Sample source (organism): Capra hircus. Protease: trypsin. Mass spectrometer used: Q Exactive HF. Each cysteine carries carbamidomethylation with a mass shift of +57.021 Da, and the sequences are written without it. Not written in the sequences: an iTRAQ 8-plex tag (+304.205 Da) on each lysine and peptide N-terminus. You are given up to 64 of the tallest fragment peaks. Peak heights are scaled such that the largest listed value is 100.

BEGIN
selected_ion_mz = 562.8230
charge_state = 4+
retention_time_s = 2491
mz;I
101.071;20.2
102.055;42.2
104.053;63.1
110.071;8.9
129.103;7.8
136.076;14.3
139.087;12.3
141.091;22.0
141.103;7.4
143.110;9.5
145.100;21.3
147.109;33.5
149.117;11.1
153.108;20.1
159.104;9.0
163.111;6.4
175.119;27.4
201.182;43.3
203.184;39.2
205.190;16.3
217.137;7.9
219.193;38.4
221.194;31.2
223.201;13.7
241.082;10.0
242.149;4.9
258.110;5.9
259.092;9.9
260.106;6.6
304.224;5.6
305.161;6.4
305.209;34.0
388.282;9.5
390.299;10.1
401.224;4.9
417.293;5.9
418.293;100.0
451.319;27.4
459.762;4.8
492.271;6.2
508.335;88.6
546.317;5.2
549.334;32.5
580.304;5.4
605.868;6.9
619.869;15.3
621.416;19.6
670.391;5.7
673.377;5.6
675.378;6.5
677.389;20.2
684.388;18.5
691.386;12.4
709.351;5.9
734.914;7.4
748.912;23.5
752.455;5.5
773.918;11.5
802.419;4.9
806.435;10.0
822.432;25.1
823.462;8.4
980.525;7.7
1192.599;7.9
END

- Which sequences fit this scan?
  LMQEKEEMIGK
Assignment confidence: high, 99%
Competing matches: none close

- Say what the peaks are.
  b1 = 418.29, y2 = 508.34, imm(M) = 104.05, imm(E) = 102.06, cleaved tag = 305.21, b2 = 549.33, y1 = 451.32, int(KEEM) = 822.43, b7²⁺ = 748.91, imm(Q) = 101.07, b3 = 677.39, y3 = 621.42, b6²⁺ = 684.39, b5²⁺ = 619.87, int(EKE) = 691.39, a1 = 390.30, b4 = 806.44, b6-H2O²⁺ = 675.38, int(EKE-H2O) = 673.38, y4 = 752.46

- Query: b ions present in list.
  b1, b2, b3, b4, b5, b6 and b7.

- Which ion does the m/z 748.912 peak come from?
  At m/z 748.912 the ion is b7²⁺, which denotes the first 7 residues (LMQEKEE), charge 2+.

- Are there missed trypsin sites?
  Count: 1. Location: after K5.

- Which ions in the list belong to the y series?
  y1, y2, y3 and y4.